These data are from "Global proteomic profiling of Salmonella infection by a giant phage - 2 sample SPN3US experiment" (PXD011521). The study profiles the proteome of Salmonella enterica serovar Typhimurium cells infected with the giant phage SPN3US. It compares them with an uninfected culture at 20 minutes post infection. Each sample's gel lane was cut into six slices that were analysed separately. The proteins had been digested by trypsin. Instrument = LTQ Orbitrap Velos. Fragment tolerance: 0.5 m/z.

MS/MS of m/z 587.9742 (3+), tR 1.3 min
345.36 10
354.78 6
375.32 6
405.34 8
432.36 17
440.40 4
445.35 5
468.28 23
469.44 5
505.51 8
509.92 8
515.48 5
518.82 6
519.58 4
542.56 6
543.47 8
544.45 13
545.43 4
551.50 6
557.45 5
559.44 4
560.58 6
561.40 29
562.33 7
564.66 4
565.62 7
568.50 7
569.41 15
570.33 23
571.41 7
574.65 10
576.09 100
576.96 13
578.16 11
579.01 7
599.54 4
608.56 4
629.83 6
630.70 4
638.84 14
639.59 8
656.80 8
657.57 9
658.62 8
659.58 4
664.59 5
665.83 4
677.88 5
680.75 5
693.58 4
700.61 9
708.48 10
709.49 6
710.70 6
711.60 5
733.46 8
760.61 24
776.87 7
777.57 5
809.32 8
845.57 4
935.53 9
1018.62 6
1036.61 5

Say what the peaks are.
561.40  y5
760.61  y13++
468.28  b4-H2O
432.36  y4
638.84  y11++
544.45  y5-NH3
708.48  y6
345.36  y3
700.61  b12-H2O++
543.47  y5-H2O
405.34  y7++
562.33  y5 isotope
1036.61  b9-H2O
469.44  b4-H2O isotope
545.43  y5-NH3 isotope

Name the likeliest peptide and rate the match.
- ELGWKPLETFESGIR | 99%

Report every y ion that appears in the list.
y3, y4, y5, y6, y7, y11 and y13.

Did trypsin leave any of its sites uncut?
None.